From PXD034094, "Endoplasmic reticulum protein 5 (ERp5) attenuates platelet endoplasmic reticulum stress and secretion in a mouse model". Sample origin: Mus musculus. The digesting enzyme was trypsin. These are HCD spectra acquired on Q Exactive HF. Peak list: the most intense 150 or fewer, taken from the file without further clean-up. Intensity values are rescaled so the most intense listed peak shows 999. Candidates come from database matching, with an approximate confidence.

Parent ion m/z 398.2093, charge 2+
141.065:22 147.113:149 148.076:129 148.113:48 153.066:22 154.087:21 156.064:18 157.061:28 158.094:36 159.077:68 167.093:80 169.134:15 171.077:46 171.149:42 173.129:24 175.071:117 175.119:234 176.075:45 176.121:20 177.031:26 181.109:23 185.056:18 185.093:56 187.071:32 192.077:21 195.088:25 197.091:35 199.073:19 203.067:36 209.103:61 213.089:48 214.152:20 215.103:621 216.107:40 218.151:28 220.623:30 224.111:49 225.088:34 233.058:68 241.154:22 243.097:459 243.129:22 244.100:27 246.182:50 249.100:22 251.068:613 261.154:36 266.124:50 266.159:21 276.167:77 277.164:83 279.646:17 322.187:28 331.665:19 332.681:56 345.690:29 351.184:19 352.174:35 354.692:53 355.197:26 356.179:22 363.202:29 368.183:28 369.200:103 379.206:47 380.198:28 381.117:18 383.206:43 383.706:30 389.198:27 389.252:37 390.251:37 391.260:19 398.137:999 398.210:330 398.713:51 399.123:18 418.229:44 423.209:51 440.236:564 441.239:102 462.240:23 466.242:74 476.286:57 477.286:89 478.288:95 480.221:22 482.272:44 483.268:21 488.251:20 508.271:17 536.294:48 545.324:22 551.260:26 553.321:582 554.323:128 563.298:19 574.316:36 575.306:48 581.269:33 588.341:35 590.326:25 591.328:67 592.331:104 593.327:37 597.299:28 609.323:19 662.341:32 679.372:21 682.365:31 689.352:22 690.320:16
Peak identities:
175.119	y1 +R
369.200	y3 +GH
440.236	y4 +A
220.623	y4^2
553.321	y5 +I
277.164	y5^2
156.064	b1 +(+26)-E
243.097	b2 +S
356.179	b3 +I
158.094	y1-NH3
352.174	y3-NH3
423.209	y4-NH3
536.294	y5-NH3
225.088	b2-H2O
215.103	a2
389.198	p-H2O^2
398.210	p^2
167.093	int GH-CO
195.088	int GH
266.124	int AGH
379.206	int IAGH
176.121	y1 iso1
216.107	a2 iso1
244.100	b2 iso1
398.713	p^2 iso1
441.239	y4 iso1
554.323	y5 iso1
Rank 1: (+26)-ESIAGHR - moderate
Observed mass: 794.404 Da